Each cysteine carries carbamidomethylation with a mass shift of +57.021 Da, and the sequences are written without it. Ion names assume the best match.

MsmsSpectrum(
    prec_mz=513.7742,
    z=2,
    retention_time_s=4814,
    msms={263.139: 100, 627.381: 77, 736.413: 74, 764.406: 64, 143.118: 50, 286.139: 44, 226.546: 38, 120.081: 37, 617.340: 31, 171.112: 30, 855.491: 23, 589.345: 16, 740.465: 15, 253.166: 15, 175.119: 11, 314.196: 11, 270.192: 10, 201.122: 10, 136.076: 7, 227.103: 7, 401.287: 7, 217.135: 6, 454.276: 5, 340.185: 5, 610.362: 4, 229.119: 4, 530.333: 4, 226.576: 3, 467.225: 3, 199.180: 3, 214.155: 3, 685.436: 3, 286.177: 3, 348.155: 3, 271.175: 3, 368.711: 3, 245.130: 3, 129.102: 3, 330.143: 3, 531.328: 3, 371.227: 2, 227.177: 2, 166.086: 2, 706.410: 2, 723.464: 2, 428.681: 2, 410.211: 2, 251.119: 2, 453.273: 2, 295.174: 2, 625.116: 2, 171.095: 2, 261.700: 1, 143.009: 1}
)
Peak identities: 166.09 y1 +F | 263.14 y2 +P | 410.21 y3 +F | 270.19 b2 +LR | 454.28 b4 +PS | 617.34 b5 +Y | 764.41 b6 +F | 245.13 y2-H2O | 253.17 b2-NH3 | 589.35 a5 | 736.41 a6 | 330.14 internal PSY-H2O | 348.16 internal PSY | 120.08 imm F | 136.08 imm Y
Leading candidate: LRPSYFPF
Certainty: high, 98%
Modified residues: none; Elemental formula: C52H71N11O11; Theoretical neutral mass: 1025.5335 Da; Matched intensity: 48%; Bond coverage: 5 of 7; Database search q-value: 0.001; Peptide ends: one end was not made by the enzyme; Residues the ladder does not order: L1-R2, P3-S4

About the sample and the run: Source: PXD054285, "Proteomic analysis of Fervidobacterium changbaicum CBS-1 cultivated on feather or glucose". Origin (species): Fervidobacterium changbaicum. Experimental condition: strain: CBS-1; genome: CP026721. The proteins underwent trypsin digestion. Recorded on Orbitrap Exploris 480.